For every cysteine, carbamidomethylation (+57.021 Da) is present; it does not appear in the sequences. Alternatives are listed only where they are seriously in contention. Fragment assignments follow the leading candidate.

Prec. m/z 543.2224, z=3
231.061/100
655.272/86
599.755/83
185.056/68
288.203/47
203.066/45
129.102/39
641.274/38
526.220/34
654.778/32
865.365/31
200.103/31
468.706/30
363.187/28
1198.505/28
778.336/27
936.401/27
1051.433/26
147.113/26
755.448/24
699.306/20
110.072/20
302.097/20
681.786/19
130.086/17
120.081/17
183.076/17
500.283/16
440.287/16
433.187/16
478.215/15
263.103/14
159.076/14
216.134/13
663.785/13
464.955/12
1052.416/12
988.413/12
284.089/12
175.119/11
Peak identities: y(1) 147.113; y(3) 363.187; y(4) 478.215; y(5) 641.274; y(6) 778.336; y(7) 865.365; y(7) 2+ 433.187; y(8) 936.401; y(8) 2+ 468.706; y(9) 1051.433; y(9) 2+ 526.220; y(10) 1198.505; y(10) 2+ 599.755; y(11) 2+ 663.785; y(12) 2+ 699.306; b(2) 231.061; b(3) 302.097; y(1)-H2O 129.102; y(1)-NH3 130.086; y(11)-H2O 2+ 654.778; y(11)-NH3 2+ 655.272; b(3)-H2O 284.089; a(2) 203.066; internal-AS 159.076; internal-AQ 200.103; internal-FD 263.103; H immonium 110.072; F immonium 120.081
What it could be: {"DDAQFDASHYDSEK": 0.99}
Modifications: none
Error: +1.2 ppm
Intensity explained: 77%
Bond coverage: 11 of 13
Residues the ladder does not order: S12-E13

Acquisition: The specimen is from Homo sapiens. Spectra were acquired by HCD fragmentation.